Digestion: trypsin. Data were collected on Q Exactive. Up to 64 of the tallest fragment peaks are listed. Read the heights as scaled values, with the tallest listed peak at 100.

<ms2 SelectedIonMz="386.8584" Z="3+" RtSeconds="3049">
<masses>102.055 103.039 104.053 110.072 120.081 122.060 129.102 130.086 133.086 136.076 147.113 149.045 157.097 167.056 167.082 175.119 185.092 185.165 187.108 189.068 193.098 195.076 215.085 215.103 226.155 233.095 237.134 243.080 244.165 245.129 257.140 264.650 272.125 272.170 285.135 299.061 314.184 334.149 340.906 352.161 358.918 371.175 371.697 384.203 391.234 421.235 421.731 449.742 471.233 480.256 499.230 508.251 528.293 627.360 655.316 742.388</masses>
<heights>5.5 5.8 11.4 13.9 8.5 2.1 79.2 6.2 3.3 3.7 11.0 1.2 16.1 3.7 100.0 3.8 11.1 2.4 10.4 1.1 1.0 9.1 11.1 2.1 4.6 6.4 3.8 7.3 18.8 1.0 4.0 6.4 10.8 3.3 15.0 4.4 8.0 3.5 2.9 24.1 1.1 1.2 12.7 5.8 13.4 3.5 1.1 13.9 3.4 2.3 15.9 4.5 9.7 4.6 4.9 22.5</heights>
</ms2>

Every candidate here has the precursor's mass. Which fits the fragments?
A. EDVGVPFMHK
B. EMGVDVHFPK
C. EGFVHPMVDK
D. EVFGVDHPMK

Answer: B
Matched b and y ions per candidate: 1 for A, 11 for B, 1 for C and 1 for D.

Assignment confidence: confident, 99%
Identified fragments: a1 102.055, imm M 104.053, imm H 110.072, imm F 120.081, y1-H2O 129.102, y1-NH3 130.086, y1 147.113, y2-H2O 226.155, a2 233.095, b2-H2O 243.080, y2 244.165, y4++ 264.650, int. GVD 272.125, y5++ 314.184, int. DVH 352.161, y6++ 371.697, int. VHF 384.203, y3 391.234, y7++ 421.235, y8++ 449.742, int. DVHF 499.230, y4 528.293, y5 627.360, y6 742.388